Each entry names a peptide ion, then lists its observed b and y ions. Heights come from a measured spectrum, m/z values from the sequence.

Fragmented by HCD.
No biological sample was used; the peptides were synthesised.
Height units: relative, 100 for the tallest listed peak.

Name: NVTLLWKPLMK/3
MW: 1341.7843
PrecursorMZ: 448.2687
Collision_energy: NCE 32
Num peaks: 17
147.113 19 y1
214.119 9 b2
244.649 14 y4(2+)
278.153 22 y2
308.696 4 y5(2+)
391.237 7 y3
401.736 22 y6(2+)
428.258 2 b7(2+)
458.278 43 y7(2+)
488.290 100 y4
514.820 17 y8(2+)
565.344 24 y9(2+)
614.878 3 y10(2+)
616.385 30 y5
802.464 37 y6
915.548 26 y7
1028.633 3 y8

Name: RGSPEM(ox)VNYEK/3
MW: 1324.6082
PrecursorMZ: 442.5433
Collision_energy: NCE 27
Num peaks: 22
147.113 20 y1
199.611 17 b4(2+)
214.130 4 b2
264.132 8 b5(2+)
276.155 13 y2
301.162 79 b3
326.669 3 y5(2+)
337.650 18 b6(2+)
387.184 2 b7(2+)
398.215 6 b4
400.186 6 y6(2+)
439.219 22 y3
513.234 3 y8(2+)
525.737 4 b9(2+)
527.257 100 b5
553.262 69 y4
652.330 70 y5
674.293 39 b6
773.361 4 b7
799.365 34 y6
887.404 4 b8
928.408 3 y7

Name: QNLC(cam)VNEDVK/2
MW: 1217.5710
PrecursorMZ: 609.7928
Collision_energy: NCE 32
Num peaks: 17
147.113 35 y1
243.109 28 b2
246.181 67 y2
356.193 21 b3
361.208 19 y3
432.200 7 y7(2+)
488.742 6 y8(2+)
490.251 13 y4
516.224 3 b4
604.294 78 y5
615.292 6 b5
703.362 86 y6
863.393 100 y7
973.404 2 b8
976.477 52 y8
1072.473 2 b9
1090.520 13 y9

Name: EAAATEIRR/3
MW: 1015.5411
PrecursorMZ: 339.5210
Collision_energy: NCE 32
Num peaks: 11
175.119 83 y1
201.087 4 b2
222.656 33 y3(2+)
287.177 9 y4(2+)
331.220 4 y2
337.701 54 y5(2+)
373.219 100 y6(2+)
408.738 84 y7(2+)
444.257 9 y8(2+)
573.347 8 y4
674.394 8 y5

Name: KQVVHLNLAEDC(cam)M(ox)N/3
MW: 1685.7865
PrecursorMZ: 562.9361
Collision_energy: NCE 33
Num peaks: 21
133.061 100 y1
257.161 7 b2
280.096 22 y2
296.682 31 b5(2+)
353.224 19 b6(2+)
356.229 13 b3
410.245 77 b7(2+)
440.127 5 y3
455.298 18 b4
466.787 81 b8(2+)
502.306 99 b9(2+)
566.827 68 b10(2+)
592.357 40 b5
624.341 96 b11(2+)
704.356 17 b12(2+)
705.441 10 b6
819.484 8 b7
932.568 8 b8
1003.605 8 b9
1132.647 3 b10
1247.674 3 b11

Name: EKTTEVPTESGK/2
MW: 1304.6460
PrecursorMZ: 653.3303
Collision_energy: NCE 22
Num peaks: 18
147.113 2 y1
204.134 4 y2
258.145 27 b2
291.166 15 y3
359.193 20 b3
420.209 3 y4
460.240 8 b4
521.257 2 y5
524.761 2 y10(2+)
588.809 22 y11(2+)
589.283 27 b5
618.309 100 y6
688.351 33 b6
717.378 43 y7
846.420 16 y8
947.468 31 y9
1015.494 6 b9
1048.516 78 y10

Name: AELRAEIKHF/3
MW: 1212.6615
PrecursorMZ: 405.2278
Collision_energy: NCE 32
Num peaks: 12
166.086 23 y1
201.087 27 b2
272.666 7 y4(2+)
303.145 100 y2
431.240 11 y3
450.756 6 y7(2+)
470.272 24 b4
507.298 43 y8(2+)
544.324 4 y4
571.819 24 y9(2+)
670.352 15 b6
911.531 9 b8